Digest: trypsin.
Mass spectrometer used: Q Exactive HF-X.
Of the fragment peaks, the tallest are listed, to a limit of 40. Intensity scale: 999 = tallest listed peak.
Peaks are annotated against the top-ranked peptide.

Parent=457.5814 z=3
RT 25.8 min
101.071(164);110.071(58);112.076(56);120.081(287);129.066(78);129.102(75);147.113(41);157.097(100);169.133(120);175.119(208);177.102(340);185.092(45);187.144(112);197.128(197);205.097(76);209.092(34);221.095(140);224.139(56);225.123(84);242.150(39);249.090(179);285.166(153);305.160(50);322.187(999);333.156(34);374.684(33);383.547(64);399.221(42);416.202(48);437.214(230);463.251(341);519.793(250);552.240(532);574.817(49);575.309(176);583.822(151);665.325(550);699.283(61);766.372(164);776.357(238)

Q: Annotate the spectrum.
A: 175.119: y1; 285.166: y4^2+; 399.221: y6^2+; 463.251: y8^2+; 519.793: y9^2+; 583.822: y10^2+; 205.097: b2; 333.156: b3; 574.817: y10-18^2+; 575.309: y10-17^2+; 177.102: a2; 305.160: a3; 242.150: internal-LGA; 101.071: imm(Q); 110.071: imm(H); 120.081: imm(F)

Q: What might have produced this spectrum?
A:
1) GFQLGALDTHRR: confident